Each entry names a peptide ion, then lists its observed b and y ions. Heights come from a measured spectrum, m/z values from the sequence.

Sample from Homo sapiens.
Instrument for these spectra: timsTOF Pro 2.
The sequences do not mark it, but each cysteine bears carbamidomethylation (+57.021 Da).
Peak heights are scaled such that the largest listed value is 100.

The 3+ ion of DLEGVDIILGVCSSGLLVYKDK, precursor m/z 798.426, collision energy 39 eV
229.118 | 55 b2
383.229 | 60 y6²⁺
415.182 | 92 b4
514.251 | 25 b5
553.298 | 100 y4
629.278 | 61 b6
652.366 | 32 y5
684.863 | 41 y12²⁺
713.374 | 51 y13²⁺
742.362 | 69 b7
765.451 | 38 y6
769.916 | 55 y14²⁺
826.458 | 39 y15²⁺
855.446 | 22 b8
883.000 | 40 y16²⁺
935.556 | 40 y8
940.514 | 64 y17²⁺
990.048 | 48 y18²⁺
1018.558 | 81 y19²⁺
1083.080 | 37 y20²⁺
1269.651 | 49 y11
1368.719 | 46 y12

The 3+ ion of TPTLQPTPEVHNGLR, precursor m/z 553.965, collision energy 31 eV
298.667 | 33 y5²⁺
300.155 | 31 b3
413.239 | 44 b4
459.267 | 92 y4
461.249 | 91 y8²⁺
511.773 | 59 y9²⁺
541.298 | 49 b5
560.299 | 56 y10²⁺
596.326 | 100 y5
624.328 | 48 y11²⁺
658.336 | 48 b12²⁺
695.395 | 57 y6
731.394 | 12 y13²⁺
743.388 | 15 b14²⁺
824.437 | 44 y7
836.451 | 63 b8
921.490 | 41 y8
1022.538 | 34 y9
1119.591 | 48 y10

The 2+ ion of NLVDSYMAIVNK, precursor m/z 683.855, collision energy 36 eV
228.134 | 71 b2
261.156 | 76 y2
327.203 | 56 b3
360.224 | 85 y3
442.230 | 32 b4
473.308 | 40 y4
529.262 | 63 b5
544.345 | 74 y5
675.386 | 43 y6
823.365 | 41 b7
838.449 | 56 y7
894.403 | 27 b8
925.481 | 36 y8
1040.508 | 100 y9
1139.577 | 37 y10
1252.661 | 30 y11

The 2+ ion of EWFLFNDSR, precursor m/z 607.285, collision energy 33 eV
262.151 | 17 y2
316.129 | 29 b2
377.178 | 13 y3
463.198 | 24 b3
491.221 | 42 y4
576.282 | 25 b4
638.289 | 100 y5
723.350 | 20 b5
751.373 | 76 y6
898.442 | 33 y7
1084.521 | 13 y8

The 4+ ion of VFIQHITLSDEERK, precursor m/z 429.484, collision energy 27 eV
382.183 | 54 y6²⁺
420.242 | 38 b7²⁺
432.257 | 100 y3
561.299 | 73 y4
614.320 | 68 y10²⁺
676.326 | 59 y5
734.891 | 61 y12²⁺
763.358 | 65 y6
876.442 | 39 y7
977.490 | 32 y8

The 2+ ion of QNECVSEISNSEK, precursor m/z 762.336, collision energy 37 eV
276.155 | 100 y2
477.230 | 97 y4
564.262 | 56 y5
677.346 | 67 y6
893.421 | 68 y8
960.409 | 56 b8
992.490 | 88 y9
1281.563 | 66 y11

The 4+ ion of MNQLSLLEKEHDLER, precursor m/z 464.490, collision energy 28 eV
417.246 | 56 y3
532.273 | 54 y4
584.801 | 29 y9²⁺
641.344 | 100 y10²⁺
669.331 | 58 y5
684.859 | 70 y11²⁺
798.374 | 59 y6
926.469 | 17 y7

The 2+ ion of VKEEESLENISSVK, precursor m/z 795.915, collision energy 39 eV
228.171 | 93 b2
246.181 | 29 y2
333.213 | 58 y3
357.213 | 66 b3
420.245 | 100 y4
486.256 | 79 b4
533.329 | 73 y5
615.298 | 65 b5
647.372 | 34 y6
702.330 | 48 b6
776.415 | 55 y7
815.415 | 42 b7
889.499 | 48 y8
944.457 | 45 b8
976.531 | 60 y9
1058.500 | 43 b9
1105.573 | 28 y10
1171.584 | 53 b10
1234.616 | 46 y11
1258.616 | 26 b11
1363.659 | 35 y12
1444.717 | 39 b13

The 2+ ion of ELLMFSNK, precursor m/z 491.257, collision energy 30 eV
261.156 | 37 y2
348.188 | 100 y3
356.218 | 39 b3
495.256 | 82 y4
626.297 | 41 y5
739.381 | 71 y6
852.465 | 12 y7

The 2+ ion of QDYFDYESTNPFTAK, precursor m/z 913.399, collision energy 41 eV
319.198 | 4 y3
407.156 | 45 b3
563.319 | 100 y5
677.362 | 40 y6
832.315 | 13 b6
865.441 | 34 y8
994.484 | 14 y9

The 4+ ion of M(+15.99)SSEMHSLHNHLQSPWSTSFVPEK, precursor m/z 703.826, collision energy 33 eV
373.208 | 53 y3
404.216 | 56 y7²⁺
447.732 | 74 y8²⁺
472.277 | 100 y4
582.190 | 54 b5
619.345 | 66 y5
654.266 | 63 b11²⁺
706.377 | 60 y6
710.808 | 86 b12²⁺
719.249 | 28 b6
753.385 | 60 y13²⁺
807.425 | 52 y7
818.354 | 40 b14²⁺
878.936 | 50 y15²⁺
894.457 | 48 y8
919.365 | 55 b8
959.920 | 73 b16²⁺
1047.524 | 51 y18²⁺
1056.424 | 45 b9
1080.536 | 55 y9

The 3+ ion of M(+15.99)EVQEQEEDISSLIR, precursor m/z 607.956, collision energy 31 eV
488.319 | 100 y4
504.212 | 78 b4
575.351 | 44 y5
633.255 | 74 b5
688.435 | 46 y6
803.462 | 71 y7
932.505 | 53 y8
1061.547 | 44 y9
1134.426 | 18 b9

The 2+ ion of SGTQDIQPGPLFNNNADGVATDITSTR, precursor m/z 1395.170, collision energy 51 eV
464.246 | 100 y4
577.330 | 49 y5
602.278 | 52 b6
730.337 | 46 b7
793.405 | 61 y7
884.411 | 71 b9
1020.532 | 69 y10
1094.548 | 93 b11
1548.725 | 47 y15